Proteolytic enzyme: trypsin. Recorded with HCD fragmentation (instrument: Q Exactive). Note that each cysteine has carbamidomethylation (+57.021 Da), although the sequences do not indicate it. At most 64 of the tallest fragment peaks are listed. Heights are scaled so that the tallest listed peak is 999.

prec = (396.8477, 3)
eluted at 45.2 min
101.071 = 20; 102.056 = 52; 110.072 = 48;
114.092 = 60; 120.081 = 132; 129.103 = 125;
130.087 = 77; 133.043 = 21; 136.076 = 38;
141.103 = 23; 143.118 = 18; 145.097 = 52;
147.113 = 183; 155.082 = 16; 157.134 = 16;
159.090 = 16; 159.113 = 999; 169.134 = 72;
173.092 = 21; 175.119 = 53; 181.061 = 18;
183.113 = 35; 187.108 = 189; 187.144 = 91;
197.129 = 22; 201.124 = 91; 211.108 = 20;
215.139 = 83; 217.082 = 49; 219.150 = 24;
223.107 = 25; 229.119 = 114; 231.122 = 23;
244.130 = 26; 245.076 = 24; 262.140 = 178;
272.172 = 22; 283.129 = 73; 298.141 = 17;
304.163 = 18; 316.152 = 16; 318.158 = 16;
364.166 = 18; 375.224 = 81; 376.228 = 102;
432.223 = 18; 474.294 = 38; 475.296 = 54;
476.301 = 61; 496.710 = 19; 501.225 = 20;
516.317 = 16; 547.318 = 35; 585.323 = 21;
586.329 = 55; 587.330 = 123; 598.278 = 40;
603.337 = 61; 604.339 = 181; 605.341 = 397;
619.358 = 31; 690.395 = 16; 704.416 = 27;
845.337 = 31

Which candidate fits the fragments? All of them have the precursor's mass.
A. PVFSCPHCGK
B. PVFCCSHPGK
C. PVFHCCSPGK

A, that is, PVFSCPHCGK. Matches (b and y ions) = 7 for A, 4 for B and 4 for C.

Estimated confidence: secure
Annotation: 147.113 (y1) | 364.166 (y3) | 501.225 (y4) | 598.278 (y5) | 845.337 (y7) | 496.710 (y8++) | 197.129 (b2) | 129.103 (y1-H2O) | 130.087 (y1-NH3) | 187.108 (y2-NH3) | 169.134 (a2) | 110.072 (imm. H) | 120.081 (imm. F) | 133.043 (imm. C(cam))